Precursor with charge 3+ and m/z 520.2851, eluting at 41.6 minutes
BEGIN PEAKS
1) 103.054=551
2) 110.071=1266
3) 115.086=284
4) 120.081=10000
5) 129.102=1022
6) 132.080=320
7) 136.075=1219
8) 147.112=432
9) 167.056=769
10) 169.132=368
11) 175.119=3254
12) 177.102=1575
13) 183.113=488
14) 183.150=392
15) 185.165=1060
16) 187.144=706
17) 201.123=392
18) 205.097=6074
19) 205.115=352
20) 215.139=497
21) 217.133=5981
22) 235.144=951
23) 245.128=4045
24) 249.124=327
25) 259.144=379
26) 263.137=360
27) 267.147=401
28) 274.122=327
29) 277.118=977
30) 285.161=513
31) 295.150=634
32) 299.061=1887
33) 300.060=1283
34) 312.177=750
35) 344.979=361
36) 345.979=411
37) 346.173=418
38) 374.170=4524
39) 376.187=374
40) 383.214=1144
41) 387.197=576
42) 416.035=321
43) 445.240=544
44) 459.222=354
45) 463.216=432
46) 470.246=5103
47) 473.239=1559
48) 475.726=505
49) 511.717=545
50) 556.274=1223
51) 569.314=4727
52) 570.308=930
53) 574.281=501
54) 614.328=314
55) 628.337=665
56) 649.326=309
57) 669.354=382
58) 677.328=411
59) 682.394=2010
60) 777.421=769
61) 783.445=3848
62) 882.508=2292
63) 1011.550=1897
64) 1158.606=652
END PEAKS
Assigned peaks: 175.119 y1, 312.177 y2, 383.214 y3, 470.246 y4, 569.314 y5, 285.161 y5^2, 682.394 y6, 783.445 y7, 882.508 y8, 1011.550 y9, 628.337 y11^2, 205.097 b2, 677.328 b6, 295.150 y2-NH3, 177.102 a2, 183.113 int(VT-H2O), 187.144 int(TI-CO), 201.123 int(VT), 215.139 int(TI), 217.133 int(PF-CO), 245.128 int(PF), 249.124 int(FE-CO), 277.118 int(FE), 374.170 int(PFE), 376.187 int(FEV), 473.239 int(VPFE), 110.071 immonium H, 120.081 immonium F
Putative IDs:
1. FGVPFEVTIVSAHR | 99%
Modified residues: none; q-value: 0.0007; Order taken from the database: F1-G2, P4-F5

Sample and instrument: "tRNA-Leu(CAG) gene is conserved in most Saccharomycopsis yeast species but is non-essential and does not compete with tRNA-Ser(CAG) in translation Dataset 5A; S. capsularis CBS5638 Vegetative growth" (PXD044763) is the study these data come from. The sample originates from Saccharomycopsis capsularis. Sample conditions: strain: CBS5638; material: cells; time: 3 days (vegetative growth); medium: YPD agar. enzyme=trypsin. Recorded with HCD fragmentation (instrument: Q Exactive).